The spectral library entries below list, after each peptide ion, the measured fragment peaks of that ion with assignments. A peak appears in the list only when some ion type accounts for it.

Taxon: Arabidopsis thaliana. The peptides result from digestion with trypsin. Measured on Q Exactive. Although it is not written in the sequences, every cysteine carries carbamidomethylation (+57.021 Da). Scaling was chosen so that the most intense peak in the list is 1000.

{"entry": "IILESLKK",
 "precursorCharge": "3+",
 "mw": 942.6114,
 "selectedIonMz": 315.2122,
 "ms2": [[129.103,1000,"y1-H2O"],[130.087,134,"y1-NH3"],[147.114,187,"y1"],[173.130,77,"SL-CO internal"],[199.073,49,"ES-H2O internal"],[199.182,738,"a2"],[201.125,31,"SL internal"],[215.140,326,"LE-CO internal"],[217.082,37,"ES internal"],[227.177,156,"b2"],[242.187,122,"LK internal"],[243.135,155,"LE internal"],[257.198,70,"y2-H2O"],[258.184,26,"y2-NH3"],[275.209,268,"y2"],[293.683,56,"y5-H2O 2+"],[312.157,113,"LES-H2O internal"],[329.222,36,"SLK internal"],[330.168,115,"LES internal"],[359.233,105,"y6 2+"],[388.294,61,"y3"],[443.251,21,"ILES internal"],[457.315,19,"y4-H2O"],[475.326,468,"y4"],[586.359,202,"y5-H2O"],[604.370,660,"y5"],[699.443,19,"y6-H2O"],[717.454,406,"y6"]]}
P(correct): 99%